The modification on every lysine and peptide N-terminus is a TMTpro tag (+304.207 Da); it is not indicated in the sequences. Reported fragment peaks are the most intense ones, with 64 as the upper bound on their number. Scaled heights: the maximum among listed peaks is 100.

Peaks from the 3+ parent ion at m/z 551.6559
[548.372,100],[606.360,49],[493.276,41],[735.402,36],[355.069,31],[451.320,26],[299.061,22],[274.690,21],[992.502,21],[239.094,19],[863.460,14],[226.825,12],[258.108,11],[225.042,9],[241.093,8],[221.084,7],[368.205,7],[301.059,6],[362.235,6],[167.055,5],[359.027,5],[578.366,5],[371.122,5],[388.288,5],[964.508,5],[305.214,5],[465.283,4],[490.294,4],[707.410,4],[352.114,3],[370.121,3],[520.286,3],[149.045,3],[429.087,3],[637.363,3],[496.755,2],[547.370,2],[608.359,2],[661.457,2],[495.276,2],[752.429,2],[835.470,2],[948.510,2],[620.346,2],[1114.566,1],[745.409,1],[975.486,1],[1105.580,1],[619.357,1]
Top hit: GMIEQEIPK, 0.99
Modifications: only the fixed ones
Molecular formula: C61[13C]14H127N13[15N]4O21S
Calculated mass: 1651.9464 Da
Precursor mass error: -0.3 ppm
Share of listed intensity explained: 67%
Bonds covered: 8 of 8
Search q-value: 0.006
Cleavage: one end was not made by the enzyme
Stretches of unproven order: none
Ion assignments:
y1 +K 451.32
y2 +P 548.37
y2++ 274.69
y3 +I 661.46
b1 +G 362.24
b2 +M 493.28
b3 +I 606.36
b4 +E 735.40
b5 +Q 863.46
b6 +E 992.50
b7 +I 1105.58
y8-H2O++ 637.36
b6-NH3 975.49
a2 465.28
a3 578.37
a4 707.41
a5 835.47
a6 964.51
internal-EQ 258.11
cleaved tag 305.21

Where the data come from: Enzyme used for proteolysis: trypsin. Measurements were performed with Orbitrap Fusion Lumos as the instrument.